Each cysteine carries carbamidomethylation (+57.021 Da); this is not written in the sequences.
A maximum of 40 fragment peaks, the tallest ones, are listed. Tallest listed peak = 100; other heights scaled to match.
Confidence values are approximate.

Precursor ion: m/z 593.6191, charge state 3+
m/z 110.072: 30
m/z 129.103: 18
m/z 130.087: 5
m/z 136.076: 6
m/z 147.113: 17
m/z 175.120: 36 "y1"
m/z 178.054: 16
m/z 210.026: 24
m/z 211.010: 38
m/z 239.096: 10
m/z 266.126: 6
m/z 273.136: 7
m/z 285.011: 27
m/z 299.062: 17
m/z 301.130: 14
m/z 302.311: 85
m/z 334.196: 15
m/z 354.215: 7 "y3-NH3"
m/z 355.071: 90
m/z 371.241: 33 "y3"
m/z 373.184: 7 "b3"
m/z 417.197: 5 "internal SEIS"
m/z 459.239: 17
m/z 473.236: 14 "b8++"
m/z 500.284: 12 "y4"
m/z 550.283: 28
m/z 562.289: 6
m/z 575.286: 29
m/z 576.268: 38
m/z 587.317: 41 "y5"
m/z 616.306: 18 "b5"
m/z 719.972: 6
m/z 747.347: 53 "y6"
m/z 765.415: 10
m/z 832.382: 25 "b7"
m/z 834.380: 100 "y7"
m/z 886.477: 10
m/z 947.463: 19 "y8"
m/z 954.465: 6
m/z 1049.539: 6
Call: RTDKDSEISCSEPVR
Estimated confidence: secure
Mods: only the fixed ones; Monoisotopic mass: 1777.8265 Da; Precursor mass error: +5.1 ppm; Intensity explained: 39%; Cleavages seen: 9 of 14; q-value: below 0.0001; Protein: Epithelial cell adhesion molecule (EPCAM, Q3T0L5); Position in protein: 126-140; Measured neutral mass: 1777.835 Da

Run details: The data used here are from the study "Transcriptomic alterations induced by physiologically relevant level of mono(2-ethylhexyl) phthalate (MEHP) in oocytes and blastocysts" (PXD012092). The specimen is from Bos taurus. Sample details: material: in vitro matured oocytes (pool of 200). Protease for the digest: trypsin. Data acquired on Q Exactive.